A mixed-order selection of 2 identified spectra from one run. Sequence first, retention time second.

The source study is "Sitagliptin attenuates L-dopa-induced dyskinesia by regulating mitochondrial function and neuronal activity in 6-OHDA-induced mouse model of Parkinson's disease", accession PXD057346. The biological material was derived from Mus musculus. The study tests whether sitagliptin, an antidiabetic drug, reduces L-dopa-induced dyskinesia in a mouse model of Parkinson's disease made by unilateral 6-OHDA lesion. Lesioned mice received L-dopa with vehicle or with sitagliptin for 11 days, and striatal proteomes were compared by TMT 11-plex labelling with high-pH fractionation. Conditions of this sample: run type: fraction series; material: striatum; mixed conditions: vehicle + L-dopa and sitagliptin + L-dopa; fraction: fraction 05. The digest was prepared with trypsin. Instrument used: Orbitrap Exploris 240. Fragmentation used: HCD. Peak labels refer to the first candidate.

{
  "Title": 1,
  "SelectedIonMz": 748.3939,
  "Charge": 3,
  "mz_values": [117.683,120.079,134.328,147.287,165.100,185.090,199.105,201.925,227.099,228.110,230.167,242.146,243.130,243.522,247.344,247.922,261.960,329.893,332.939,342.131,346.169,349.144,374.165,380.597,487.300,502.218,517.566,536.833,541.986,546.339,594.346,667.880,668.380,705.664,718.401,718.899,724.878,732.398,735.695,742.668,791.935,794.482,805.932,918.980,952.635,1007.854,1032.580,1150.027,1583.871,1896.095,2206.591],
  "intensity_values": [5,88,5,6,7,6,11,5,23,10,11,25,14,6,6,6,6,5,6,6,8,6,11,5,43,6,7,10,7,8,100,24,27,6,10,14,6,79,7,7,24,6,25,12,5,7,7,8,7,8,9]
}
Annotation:
- b5^2, 487.30
- b6^2 +V, 536.83
- b7^2 +N(deam), 594.35
- b8^2 +F, 667.88
- b9^2 +E, 732.40
- b10^2 +F, 805.93
- b12^2 +PE, 918.98
- y2-18, 242.15
- y2-17, 243.13
- int(PE-28), 199.11
- int(PE), 227.10
- int(EFP), 374.17
- int(PEFQ), 502.22
- imm(F), 120.08
- intact tag, 230.17
- b8^2+i, 668.38
Likeliest peptide: (tmt)-LTGK(tmt)DVN(deam)FEFPEFQL
ID confidence: 0.99
Eluted at 115.1 min

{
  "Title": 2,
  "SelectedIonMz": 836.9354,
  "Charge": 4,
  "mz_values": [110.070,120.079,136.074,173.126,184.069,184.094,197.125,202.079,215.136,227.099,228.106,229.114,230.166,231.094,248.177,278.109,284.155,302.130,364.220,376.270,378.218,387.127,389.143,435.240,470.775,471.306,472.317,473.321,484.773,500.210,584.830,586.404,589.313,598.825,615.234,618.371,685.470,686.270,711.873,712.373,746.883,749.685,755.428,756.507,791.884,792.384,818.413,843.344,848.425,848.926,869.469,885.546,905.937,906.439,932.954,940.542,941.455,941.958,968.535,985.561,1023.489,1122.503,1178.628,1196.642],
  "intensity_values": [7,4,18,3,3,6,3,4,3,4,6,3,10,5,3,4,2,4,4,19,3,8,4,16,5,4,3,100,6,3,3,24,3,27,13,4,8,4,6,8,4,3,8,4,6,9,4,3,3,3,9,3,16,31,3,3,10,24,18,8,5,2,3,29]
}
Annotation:
- y1 +K(tmt), 376.27
- y2 +P, 473.32
- y3 +L, 586.40
- y4 +V, 685.47
- y5 +A, 756.51
- y6 +E, 885.55
- b2 +(tmt)-IQ, 471.31
- b3 +F, 618.37
- b4 +H, 755.43
- b4^2, 378.22
- b5 +N, 869.47
- b5^2, 435.24
- b6 +V, 968.54
- b6^2, 484.77
- b7 +K(succ), 1196.64
- b7^2, 598.83
- b9^2 +PE, 711.87
- b10^2 +C(cam), 791.88
- b11^2 +L, 848.43
- b12^2 +D, 905.94
- b13^2 +A, 941.46
- b7-18, 1178.63
- a6, 940.54
- int(NS-18), 184.07
- int(LT-18), 197.13
- int(NS), 202.08
- int(LT), 215.14
- int(PE), 227.10
- int(LD), 229.11
- int(TE), 231.09
- int(YN), 278.11
- int(TEA), 302.13
- int(PEC(cam)), 387.13
- int(C(cam)LD), 389.14
- int(PEC(cam)L), 500.21
- int(K(succ)PEC(cam)), 615.23
- int(PEC(cam)LDA), 686.27
- imm(H), 110.07
- imm(F), 120.08
- imm(Y), 136.07
- intact tag, 230.17
- b9^2+i, 712.37
- b10^2+i, 792.38
- b11^2+i, 848.93
- b12^2+i, 906.44
Likeliest peptide: (tmt)-IQFHNVK(succ)PEC(cam)LDAYNSLTEAVLPK(tmt)
ID confidence: 0.90
Eluted at 98.5 min